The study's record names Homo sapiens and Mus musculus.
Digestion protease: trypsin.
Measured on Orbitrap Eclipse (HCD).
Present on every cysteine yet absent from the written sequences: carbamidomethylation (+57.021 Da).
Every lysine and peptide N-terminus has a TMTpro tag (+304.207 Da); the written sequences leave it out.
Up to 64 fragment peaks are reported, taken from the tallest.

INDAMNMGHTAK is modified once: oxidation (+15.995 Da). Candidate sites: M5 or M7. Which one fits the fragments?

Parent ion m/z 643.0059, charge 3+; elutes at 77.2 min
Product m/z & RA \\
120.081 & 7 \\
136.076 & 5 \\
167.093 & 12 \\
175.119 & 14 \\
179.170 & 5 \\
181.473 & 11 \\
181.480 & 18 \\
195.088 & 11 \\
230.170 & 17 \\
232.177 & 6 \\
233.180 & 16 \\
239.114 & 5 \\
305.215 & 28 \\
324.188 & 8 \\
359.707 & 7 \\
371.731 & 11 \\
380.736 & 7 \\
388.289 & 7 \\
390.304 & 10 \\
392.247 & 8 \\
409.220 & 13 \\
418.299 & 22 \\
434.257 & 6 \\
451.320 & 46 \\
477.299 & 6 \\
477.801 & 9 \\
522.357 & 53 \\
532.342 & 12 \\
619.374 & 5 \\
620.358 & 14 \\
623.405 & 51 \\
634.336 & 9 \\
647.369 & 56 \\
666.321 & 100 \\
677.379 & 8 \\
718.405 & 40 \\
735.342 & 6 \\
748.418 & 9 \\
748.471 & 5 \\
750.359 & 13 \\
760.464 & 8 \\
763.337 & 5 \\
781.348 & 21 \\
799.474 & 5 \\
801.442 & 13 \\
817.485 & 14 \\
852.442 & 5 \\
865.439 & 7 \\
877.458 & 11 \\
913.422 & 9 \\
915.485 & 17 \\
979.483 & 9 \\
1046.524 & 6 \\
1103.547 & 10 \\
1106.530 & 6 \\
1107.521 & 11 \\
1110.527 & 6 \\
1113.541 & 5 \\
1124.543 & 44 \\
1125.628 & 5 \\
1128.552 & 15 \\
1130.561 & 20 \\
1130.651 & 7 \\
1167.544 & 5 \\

The location is M5: INDAM(+15.99)NMGHTAK. b5+ at 865.439 and b6+ at 979.483 will fit M5 but will not fit M7.

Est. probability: 98%
Peak labels: whole tag 305.215, y4-H2O++ 371.731, y4++ 380.736, a1+ 390.304, b1+ 418.299, y1+ 451.320, y2+ 522.357, b2+ 532.342, a3+ 619.374, y3+ 623.405, b3+ 647.369, b4+ 718.405, y4+ 760.464, y5-H2O+ 799.474, b5-CH4SO+ 801.442, y5+ 817.485, b5+ 865.439, b6-CH4SO+ 915.485, b6+ 979.483, b7-CH4SO+ 1046.524, b8-CH4SO+ 1103.547, b7+ 1110.527, b8+ 1167.544